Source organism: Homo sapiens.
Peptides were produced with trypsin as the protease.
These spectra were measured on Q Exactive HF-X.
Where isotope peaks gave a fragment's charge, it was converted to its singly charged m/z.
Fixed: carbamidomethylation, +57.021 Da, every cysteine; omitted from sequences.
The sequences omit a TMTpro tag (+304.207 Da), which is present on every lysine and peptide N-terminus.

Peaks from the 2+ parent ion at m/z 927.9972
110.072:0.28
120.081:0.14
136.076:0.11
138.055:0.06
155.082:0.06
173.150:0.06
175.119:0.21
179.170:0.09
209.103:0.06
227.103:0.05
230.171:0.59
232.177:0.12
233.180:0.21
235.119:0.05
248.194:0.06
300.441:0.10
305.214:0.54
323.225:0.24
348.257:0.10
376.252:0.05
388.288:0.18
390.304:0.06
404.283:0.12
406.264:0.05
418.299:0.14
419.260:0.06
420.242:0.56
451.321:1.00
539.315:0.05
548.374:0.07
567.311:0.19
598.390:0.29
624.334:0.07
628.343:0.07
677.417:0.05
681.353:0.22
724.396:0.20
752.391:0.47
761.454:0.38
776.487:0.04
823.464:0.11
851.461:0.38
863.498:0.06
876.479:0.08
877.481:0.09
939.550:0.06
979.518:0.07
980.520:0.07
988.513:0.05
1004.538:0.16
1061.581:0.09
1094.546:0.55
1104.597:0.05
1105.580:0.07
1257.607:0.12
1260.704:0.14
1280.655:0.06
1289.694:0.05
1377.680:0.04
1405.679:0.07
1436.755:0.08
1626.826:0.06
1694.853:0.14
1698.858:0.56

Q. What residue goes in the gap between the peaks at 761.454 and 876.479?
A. Peak-to-peak difference 115.025; matches aspartate (D), residue mass 115.027.

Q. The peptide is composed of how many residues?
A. 11 residues long.

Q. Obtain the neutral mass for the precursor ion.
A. 1853.980 Da = 2 × (m/z − 1.00728).

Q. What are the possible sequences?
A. DFGGAVQDYFK
Probability correct: 0.99

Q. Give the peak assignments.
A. y1+ at 451.321, y2+ at 598.390, y3+ at 761.454, y4+ at 876.479, y5+ at 1004.538, b1+ at 420.242, b2+ at 567.311, b3+ at 624.334, b4+ at 681.353, b5+ at 752.391, b6+ at 851.461, b7+ at 979.518, b8+ at 1094.546, b9+ at 1257.607, a2+ at 539.315, a5+ at 724.396, a6+ at 823.464, immonium F at 120.081, immonium Y at 136.076, tag ion at 305.214, y4+ isotope at 877.481, b7+ isotope at 980.520

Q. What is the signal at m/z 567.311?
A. The peak at m/z 567.311 comes from b2+, that is, the first 2 residues (DF), charge 1+.